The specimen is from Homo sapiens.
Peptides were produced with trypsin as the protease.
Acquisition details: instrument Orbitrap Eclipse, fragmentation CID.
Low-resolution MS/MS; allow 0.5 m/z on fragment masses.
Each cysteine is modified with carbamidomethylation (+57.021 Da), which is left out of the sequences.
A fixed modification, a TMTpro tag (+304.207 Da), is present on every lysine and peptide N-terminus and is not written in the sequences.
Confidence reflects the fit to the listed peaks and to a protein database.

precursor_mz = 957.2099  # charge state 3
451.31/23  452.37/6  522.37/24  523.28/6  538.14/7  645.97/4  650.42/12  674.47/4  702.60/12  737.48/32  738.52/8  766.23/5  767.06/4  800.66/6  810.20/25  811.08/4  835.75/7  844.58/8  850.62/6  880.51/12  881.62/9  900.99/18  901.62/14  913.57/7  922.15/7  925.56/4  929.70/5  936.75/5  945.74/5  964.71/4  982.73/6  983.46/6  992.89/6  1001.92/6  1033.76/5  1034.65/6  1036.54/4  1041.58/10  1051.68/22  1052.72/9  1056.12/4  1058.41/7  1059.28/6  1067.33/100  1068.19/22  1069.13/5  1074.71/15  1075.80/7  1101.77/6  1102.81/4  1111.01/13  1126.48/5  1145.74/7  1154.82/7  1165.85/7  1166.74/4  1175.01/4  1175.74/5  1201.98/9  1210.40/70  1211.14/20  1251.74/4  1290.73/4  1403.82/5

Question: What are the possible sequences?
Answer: QQLSSLITDLQSSISNLSQAK, probability 99%

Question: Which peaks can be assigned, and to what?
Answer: 451.31 y1+ | 452.37 y1+ isotope | 522.37 y2+ | 523.28 y2+ isotope | 650.42 y3+ | 674.47 b3+ | 702.60 b10++ | 737.48 y4+ | 738.52 y4+ isotope | 810.20 b12++ | 844.58 b13-H2O++ | 850.62 y5+ | 900.99 b14-H2O++ | 964.71 y6+ | 1051.68 y7+ | 1052.72 y7+ isotope | 1067.33 b17++ | 1074.71 b7+ | 1075.80 b7+ isotope | 1111.01 b18++ | 1175.74 b8+ | 1210.40 b20++ | 1251.74 y9+ | 1290.73 b9+ | 1403.82 b10+

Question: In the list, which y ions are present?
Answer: y1, y2, y3, y4, y5, y6, y7 and y9.

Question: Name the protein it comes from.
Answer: Nuclear mitotic apparatus protein 1 (NUMA1, Q14980), residues 462 to 482.

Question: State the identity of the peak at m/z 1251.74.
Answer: m/z: 1251.74 | Ion: y9+ | Description: the last 9 residues (SISNLSQAK), charge 1+